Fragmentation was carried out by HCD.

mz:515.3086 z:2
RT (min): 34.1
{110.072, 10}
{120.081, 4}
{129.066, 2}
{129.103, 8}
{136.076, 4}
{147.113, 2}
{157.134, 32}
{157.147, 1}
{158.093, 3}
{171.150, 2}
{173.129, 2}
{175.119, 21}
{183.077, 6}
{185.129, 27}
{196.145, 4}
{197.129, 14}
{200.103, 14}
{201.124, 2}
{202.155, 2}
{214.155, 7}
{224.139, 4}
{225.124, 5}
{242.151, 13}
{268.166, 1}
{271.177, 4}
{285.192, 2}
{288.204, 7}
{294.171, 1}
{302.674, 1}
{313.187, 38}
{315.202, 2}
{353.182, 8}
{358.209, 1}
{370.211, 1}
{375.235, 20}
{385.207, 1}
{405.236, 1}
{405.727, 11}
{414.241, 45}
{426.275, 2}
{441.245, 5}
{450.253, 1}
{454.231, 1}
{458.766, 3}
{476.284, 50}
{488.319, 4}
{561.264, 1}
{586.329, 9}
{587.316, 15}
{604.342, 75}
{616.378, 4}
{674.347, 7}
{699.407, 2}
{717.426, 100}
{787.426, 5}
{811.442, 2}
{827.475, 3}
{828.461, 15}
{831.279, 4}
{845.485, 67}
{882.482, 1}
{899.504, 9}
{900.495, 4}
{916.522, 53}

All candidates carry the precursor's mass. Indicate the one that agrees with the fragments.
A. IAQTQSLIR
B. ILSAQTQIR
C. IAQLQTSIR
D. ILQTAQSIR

C fits best.

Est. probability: 0.99
Annotated peaks:
* 175.119 = y1
* 288.204 = y2
* 375.235 = y3
* 476.284 = y4
* 604.342 = y5
* 302.674 = y5++
* 717.426 = y6
* 845.485 = y7
* 916.522 = y8
* 458.766 = y8++
* 185.129 = b2
* 313.187 = b3
* 426.275 = b4
* 158.093 = y1-NH3
* 271.177 = y2-NH3
* 358.209 = y3-NH3
* 586.329 = y5-H2O
* 587.316 = y5-NH3
* 827.475 = y7-H2O
* 828.461 = y7-NH3
* 414.241 = y7-H2O++
* 899.504 = y8-NH3
* 450.253 = y8-NH3++
* 157.134 = a2
* 285.192 = a3
* 173.129 = int SI-CO
* 200.103 = int AQ
* 201.124 = int SI
* 214.155 = int QL-CO
* 242.151 = int QL
* 370.211 = int QLQ
* 441.245 = int AQLQ